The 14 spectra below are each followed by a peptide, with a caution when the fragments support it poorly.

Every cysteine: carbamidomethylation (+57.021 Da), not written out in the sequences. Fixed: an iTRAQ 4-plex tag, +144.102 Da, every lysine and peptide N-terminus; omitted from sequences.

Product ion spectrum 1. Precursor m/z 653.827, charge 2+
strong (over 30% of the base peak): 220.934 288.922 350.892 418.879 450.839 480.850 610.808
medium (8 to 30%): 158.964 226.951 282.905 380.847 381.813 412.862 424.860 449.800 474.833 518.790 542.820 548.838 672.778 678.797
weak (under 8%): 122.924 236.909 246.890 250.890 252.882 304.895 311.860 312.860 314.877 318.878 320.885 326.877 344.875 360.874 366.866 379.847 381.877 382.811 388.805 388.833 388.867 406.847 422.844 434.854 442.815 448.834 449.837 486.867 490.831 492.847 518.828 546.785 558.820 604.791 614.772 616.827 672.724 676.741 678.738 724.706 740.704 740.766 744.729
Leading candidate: unknown

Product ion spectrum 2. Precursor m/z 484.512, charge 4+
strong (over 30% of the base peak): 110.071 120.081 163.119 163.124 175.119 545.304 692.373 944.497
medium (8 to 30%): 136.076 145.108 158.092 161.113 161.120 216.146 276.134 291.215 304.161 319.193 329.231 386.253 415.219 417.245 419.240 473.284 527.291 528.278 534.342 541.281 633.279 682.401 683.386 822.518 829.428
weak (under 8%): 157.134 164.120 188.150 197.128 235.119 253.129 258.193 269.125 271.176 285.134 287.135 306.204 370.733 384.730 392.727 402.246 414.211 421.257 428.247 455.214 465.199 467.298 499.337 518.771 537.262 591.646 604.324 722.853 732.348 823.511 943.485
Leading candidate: unassigned

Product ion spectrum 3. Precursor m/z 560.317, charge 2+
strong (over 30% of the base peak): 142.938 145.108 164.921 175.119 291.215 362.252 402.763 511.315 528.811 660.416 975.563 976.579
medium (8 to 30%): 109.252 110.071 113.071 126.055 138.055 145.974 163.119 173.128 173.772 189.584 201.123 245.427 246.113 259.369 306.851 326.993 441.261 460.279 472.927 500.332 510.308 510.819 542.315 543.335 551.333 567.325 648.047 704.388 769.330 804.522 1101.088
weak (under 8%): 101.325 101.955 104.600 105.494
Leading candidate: no peptide assigned

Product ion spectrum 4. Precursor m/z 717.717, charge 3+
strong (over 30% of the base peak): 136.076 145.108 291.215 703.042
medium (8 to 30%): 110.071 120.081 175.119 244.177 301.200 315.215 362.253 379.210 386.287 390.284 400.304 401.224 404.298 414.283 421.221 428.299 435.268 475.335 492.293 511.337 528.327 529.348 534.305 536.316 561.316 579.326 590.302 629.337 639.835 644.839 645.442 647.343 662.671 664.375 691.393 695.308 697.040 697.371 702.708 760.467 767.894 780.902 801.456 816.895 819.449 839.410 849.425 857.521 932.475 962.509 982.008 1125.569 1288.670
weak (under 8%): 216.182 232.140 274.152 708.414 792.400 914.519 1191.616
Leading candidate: not identified

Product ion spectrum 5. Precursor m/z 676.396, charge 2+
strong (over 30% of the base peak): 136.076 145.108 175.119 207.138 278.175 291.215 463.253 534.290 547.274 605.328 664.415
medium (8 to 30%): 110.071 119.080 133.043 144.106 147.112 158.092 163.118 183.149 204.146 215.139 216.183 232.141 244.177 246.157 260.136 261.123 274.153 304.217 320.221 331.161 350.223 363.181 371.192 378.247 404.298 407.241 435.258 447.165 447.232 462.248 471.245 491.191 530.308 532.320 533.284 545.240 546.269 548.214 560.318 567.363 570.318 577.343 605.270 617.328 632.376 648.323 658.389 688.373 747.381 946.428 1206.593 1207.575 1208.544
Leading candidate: STNLQPYIK (prob. 90%)
Theoretical neutral mass: 1350.7751 Da | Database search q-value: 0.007 | From protein: Rho GTPase-activating protein 5 (Arhgap5, P97393) | Residues: 109-117
Ion assignments:
  136.076 immonium Y
  145.108 tag ion
  204.146 a1
  232.141 b1
  291.215 y1
  404.298 y2
  447.232 b3
  532.320 a4
  560.318 b4
  567.363 y3
  664.415 y4
  688.373 b5

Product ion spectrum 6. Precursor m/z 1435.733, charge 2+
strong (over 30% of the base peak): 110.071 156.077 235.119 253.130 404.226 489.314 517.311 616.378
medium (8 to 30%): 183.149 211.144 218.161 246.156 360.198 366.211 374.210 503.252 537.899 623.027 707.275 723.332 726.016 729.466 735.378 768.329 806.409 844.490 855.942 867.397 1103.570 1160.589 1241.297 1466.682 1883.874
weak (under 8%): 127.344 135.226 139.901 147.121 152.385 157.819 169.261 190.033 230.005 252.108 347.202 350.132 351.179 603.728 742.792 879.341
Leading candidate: unknown

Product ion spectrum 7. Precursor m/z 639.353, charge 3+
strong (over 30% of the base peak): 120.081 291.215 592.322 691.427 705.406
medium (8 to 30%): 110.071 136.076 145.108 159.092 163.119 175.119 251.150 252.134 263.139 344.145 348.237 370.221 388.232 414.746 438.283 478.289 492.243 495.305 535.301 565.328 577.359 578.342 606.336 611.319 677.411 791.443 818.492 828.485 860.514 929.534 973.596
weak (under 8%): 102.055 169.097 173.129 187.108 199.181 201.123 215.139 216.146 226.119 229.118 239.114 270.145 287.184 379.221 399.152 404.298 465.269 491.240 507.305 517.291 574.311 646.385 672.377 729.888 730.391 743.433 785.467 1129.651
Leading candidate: unassigned

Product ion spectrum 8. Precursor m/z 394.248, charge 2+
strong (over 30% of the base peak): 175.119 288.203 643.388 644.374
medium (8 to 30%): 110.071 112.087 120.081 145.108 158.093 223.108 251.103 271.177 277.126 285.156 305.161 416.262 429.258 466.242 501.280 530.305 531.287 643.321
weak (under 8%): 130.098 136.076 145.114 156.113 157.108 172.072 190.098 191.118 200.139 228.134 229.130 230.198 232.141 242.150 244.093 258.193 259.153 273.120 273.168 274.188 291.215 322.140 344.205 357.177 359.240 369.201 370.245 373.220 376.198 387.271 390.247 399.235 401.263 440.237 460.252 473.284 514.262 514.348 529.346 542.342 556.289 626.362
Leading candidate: LGGLGAR (prob. 40%) / IGGLGAR (prob. 40%) / LGGGLAR (prob. 5%)
Ion assignments (top candidate):
  112.087 immonium R-NH3
  145.108 tag ion
  157.108 y1-H2O
  158.093 y1-NH3
  175.119 y1
  228.134 int GGL
  229.130 y2-NH3
  230.198 a1
  242.150 int LGA
  258.193 b1
  285.156 int GGLG
  399.235 y4-NH3
  416.262 y4
  473.284 y5
  514.348 a5
  530.305 y6
  542.342 b5

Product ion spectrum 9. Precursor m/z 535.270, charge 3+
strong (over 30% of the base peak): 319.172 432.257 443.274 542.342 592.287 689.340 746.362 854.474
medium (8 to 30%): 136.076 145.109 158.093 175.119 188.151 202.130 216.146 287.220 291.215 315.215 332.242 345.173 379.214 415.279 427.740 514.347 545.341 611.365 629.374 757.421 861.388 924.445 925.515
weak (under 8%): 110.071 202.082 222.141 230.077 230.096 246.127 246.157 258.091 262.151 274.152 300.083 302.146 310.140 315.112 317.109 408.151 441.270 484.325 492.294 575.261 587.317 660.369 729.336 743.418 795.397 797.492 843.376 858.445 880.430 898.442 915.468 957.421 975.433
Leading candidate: unknown

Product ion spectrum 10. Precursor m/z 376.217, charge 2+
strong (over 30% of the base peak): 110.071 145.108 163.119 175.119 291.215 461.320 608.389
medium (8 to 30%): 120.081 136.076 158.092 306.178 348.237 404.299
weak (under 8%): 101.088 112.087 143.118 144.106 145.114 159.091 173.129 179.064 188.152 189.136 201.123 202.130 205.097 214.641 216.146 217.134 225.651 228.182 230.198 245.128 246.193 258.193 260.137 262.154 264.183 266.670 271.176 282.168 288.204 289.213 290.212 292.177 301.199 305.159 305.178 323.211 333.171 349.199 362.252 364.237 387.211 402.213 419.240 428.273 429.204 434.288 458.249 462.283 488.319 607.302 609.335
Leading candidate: no reliable match

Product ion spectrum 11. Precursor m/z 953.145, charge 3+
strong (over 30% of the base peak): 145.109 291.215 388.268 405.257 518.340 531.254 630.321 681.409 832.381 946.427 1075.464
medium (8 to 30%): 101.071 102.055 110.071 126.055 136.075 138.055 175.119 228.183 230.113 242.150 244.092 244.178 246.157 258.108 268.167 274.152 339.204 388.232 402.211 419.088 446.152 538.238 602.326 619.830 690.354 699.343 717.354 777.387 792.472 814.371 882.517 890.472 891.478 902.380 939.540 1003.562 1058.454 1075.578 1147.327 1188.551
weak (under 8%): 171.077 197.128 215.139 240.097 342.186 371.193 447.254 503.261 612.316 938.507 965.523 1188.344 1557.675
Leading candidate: unassigned

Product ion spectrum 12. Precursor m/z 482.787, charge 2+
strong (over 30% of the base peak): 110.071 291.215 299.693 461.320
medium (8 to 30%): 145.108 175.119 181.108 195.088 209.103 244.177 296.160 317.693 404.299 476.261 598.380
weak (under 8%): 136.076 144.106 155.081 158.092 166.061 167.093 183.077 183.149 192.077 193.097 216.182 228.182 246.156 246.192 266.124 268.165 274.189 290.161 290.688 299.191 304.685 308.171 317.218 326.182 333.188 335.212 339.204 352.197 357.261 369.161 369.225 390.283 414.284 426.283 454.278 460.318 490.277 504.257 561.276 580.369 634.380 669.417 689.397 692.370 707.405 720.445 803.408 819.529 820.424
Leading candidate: unknown

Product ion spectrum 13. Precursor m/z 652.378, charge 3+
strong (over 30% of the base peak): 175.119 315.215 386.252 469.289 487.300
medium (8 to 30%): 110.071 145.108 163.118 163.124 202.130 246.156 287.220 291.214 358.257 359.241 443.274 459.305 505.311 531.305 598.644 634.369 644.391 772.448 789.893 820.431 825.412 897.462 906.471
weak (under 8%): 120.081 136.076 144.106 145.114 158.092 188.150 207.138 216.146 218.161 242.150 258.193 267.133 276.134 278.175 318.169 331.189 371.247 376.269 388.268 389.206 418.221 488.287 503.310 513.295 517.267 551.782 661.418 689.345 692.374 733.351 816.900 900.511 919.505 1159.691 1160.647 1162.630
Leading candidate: unknown

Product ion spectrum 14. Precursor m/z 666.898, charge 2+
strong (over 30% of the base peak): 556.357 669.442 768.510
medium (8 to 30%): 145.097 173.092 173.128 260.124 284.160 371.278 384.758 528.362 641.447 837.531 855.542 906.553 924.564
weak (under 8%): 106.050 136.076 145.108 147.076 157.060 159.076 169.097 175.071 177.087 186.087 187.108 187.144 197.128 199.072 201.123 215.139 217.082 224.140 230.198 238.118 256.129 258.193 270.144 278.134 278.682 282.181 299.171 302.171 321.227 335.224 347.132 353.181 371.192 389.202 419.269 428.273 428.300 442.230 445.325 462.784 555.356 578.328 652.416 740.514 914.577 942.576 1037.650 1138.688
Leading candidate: no reliable match

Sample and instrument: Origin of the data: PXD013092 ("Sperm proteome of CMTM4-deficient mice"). Sample origin: Mus musculus. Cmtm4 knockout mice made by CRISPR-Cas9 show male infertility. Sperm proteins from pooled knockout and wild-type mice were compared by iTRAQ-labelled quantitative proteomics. Conditions of this sample: material: sperm; itraq mix: Cmtm4 knockout and wild type. The digesting enzyme was trypsin. What were the spectra measured on? Q Exactive.